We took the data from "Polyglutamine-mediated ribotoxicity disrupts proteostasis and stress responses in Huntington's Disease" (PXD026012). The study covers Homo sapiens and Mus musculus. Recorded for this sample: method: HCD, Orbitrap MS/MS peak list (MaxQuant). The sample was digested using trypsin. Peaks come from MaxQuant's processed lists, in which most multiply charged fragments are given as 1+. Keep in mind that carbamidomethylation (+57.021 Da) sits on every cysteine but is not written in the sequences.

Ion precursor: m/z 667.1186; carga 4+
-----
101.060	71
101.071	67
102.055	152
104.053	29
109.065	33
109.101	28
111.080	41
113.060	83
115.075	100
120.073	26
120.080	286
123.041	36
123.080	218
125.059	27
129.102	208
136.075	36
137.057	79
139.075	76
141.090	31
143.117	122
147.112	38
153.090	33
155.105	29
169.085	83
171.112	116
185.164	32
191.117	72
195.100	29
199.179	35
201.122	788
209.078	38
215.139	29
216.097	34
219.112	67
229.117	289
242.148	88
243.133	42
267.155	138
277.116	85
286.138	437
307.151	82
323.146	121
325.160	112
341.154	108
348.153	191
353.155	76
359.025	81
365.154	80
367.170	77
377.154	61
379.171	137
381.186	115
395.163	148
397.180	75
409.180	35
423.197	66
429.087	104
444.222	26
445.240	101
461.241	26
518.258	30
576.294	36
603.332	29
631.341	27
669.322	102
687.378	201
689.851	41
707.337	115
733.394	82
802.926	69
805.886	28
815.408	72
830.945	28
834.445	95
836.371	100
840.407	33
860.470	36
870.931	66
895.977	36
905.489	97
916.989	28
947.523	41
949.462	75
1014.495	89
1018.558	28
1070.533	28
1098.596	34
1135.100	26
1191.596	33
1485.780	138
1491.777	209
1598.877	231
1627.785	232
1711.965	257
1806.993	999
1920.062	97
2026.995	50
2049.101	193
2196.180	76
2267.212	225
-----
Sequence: DLGLAFEIPAHIKNQALFPACVLK
Conf.: firm
PTMs: only the fixed ones | Molecular formula: C124H197N31O32S | Theoretical neutral mass: 2664.4462 Da | Precursor error: -0.3 ppm | Bonds covered: 12 of 23 | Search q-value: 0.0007 | Source protein: ATP-dependent RNA helicase DDX1 (Ddx1, Q91VR5) | Neutral mass: 2664.445 Da | Residues whose order the peaks leave open: D1-L2, P9-Q15, P19-L23
Peak identities: 101.071 = imm. Q; 102.055 = imm. E; 120.080 = imm. F; 129.102 = y1-H2O; 147.112 = y1; 201.122 = a2; 229.117 = b2; 242.148 = int. GLA; 286.138 = b3; 348.153 = int. AFE; 444.222 = int. ACVL; 687.378 = y6; 834.445 = y7; 947.523 = y8; 1018.558 = y9; 1098.596 = y19(2+); 1806.993 = y16; 1920.062 = y17; 2049.101 = y18; 2196.180 = y19; 2267.212 = y20